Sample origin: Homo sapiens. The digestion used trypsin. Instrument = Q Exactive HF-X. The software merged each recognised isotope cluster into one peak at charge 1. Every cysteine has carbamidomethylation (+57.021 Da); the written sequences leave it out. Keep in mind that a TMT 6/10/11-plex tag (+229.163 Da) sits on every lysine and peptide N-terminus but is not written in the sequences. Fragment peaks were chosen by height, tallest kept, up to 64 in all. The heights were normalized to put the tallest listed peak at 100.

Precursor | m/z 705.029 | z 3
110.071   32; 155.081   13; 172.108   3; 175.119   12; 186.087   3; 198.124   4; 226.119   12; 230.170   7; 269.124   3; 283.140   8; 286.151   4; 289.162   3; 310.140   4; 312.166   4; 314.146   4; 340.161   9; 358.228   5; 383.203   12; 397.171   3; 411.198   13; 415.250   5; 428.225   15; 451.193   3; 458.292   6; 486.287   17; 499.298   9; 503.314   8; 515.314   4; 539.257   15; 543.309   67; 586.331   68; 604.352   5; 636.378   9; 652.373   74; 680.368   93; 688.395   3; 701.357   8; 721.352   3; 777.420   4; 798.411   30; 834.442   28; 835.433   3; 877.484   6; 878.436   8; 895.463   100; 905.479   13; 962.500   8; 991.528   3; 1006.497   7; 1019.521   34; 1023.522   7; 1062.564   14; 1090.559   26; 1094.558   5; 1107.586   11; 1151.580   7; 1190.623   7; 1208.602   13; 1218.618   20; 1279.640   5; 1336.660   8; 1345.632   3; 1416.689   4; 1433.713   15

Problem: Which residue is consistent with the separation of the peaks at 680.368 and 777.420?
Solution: Taking the difference yields 97.052, in agreement with proline (P), residue mass 97.053.

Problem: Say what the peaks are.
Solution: y1 +R at 175.12; y5 at 499.30; y6 +S at 586.33; y7 +D at 701.36; y8 +P at 798.41; y9 +P at 895.46; y10 +Q at 1023.52; y11 +A at 1094.56; y12 +G at 1151.58; y13 +G at 1208.60; y14 +A at 1279.64; y15 +G at 1336.66; y16 +P at 1433.71; y20^2 at 878.44; b2 +GA at 358.23; b3 +G at 415.25; b4 +A at 486.29; b5 +G at 543.31; b6 +H at 680.37; b7 +P at 777.42; b8 +G at 834.44; b9 +A at 905.48; b10 +G at 962.50; b11 +G at 1019.52; b12 +A at 1090.56; b13 +Q at 1218.62; y10-NH3 at 1006.50; y16-NH3 at 1416.69; a4 at 458.29; a5 at 515.31; a6 at 652.37; a9 at 877.48; a11 at 991.53; a12 at 1062.56; a13 at 1190.62; int(PG) at 155.08; int(GAG) at 186.09; int(QP-CO) at 198.12; int(QP) at 226.12; int(PGAG) at 283.14; int(PPD) at 310.14; int(GGAQ) at 314.15; int(PGAGG) at 340.16; int(PPDS) at 397.17; int(PGAGGA) at 411.20; H immonium at 110.07; intact tag at 230.17

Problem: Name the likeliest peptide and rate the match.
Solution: GAGAGHPGAGGAQPPDSPAGVR
Certainty: 99%

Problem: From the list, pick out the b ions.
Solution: b2, b3, b4, b5, b6, b7, b8, b9, b10, b11, b12 and b13.

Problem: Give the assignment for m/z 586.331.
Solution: The annotation at m/z 586.331 is y6, which stands for the last 6 residues (SPAGVR), charge 1+.

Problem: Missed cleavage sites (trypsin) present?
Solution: Count: 0.

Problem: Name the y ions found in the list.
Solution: y1, y5, y6, y7, y8, y9, y10, y11, y12, y13, y14, y15, y16 and y20.